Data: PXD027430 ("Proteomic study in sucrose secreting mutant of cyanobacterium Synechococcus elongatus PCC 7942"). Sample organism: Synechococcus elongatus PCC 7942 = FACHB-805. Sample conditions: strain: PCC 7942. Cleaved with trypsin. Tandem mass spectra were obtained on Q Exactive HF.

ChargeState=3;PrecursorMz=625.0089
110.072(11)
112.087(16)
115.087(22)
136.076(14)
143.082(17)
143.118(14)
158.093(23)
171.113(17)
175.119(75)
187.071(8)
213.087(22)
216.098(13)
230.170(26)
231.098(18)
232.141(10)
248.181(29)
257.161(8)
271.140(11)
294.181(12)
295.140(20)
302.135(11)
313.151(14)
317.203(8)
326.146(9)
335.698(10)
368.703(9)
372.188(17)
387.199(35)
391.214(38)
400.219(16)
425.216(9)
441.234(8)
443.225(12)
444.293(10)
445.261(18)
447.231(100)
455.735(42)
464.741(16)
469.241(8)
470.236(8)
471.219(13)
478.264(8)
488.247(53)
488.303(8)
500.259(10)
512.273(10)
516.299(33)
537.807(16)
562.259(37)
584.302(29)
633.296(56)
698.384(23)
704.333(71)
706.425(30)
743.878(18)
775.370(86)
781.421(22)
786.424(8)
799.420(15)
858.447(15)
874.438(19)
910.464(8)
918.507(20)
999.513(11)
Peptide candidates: {"(+229.16)-SQAPADRPDYVGLVR": 0.99}
Mods: a TMT 6/10/11-plex tag on the N-terminus
Molecular formula: C79[13C]4H134N23[15N]O25
Share of listed intensity explained: 27%
Bonds covered: 9 of 14
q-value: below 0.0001
Source protein: Uncharacterized protein (Synpcc7942_1773, Q31MB6)
Residues: 2-16
Annotation: 175.119: y(1) | 516.299: b(3) | 706.425: y(6) | 584.302: b(9)++ | 230.170: intact tag | 158.093: y(1)-NH3 | 918.507: y(8) | 743.878: b(12)++ | 445.261: b(2) | 537.807: y(9)++ | 112.087: imm(R-NH3) | 799.420: b(6) | 136.076: imm(Y) | 444.293: y(4) | 478.264: b(7)++ | 317.203: b(1) | 257.161: y(2)-NH3 | 488.303: a(3)